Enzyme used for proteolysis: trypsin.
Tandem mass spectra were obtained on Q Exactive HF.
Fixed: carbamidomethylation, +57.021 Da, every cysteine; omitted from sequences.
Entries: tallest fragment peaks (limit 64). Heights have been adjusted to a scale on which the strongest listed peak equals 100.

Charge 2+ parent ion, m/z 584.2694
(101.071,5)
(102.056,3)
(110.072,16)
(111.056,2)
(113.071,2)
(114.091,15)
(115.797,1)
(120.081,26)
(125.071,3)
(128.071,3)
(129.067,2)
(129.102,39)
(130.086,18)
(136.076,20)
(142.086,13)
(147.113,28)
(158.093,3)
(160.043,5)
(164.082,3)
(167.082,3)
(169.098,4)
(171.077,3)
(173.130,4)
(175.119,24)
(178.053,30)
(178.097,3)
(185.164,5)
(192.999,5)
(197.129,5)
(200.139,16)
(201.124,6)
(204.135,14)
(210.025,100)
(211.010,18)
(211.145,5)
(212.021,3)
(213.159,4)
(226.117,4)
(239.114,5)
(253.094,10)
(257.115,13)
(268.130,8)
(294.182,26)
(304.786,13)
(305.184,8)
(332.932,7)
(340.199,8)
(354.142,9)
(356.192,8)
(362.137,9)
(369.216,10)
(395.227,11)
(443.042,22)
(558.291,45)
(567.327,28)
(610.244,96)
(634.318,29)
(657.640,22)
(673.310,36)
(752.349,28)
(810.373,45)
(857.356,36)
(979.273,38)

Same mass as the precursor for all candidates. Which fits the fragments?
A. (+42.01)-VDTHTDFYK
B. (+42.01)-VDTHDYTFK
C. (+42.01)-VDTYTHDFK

B: (+42.01)-VDTHDYTFK.

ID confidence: 99%
Interpreted peaks:
m/z 610.244: b5
m/z 810.373: y6
m/z 558.291: y4
m/z 129.102: y1-H2O
m/z 673.310: y5
m/z 147.113: y1
m/z 120.081: F immonium
m/z 294.182: y2
m/z 136.076: Y immonium
m/z 130.086: y1-NH3
m/z 110.072: H immonium
m/z 114.091: a1
m/z 142.086: b1
m/z 257.115: b2
m/z 395.227: y3
m/z 354.142: internal DTH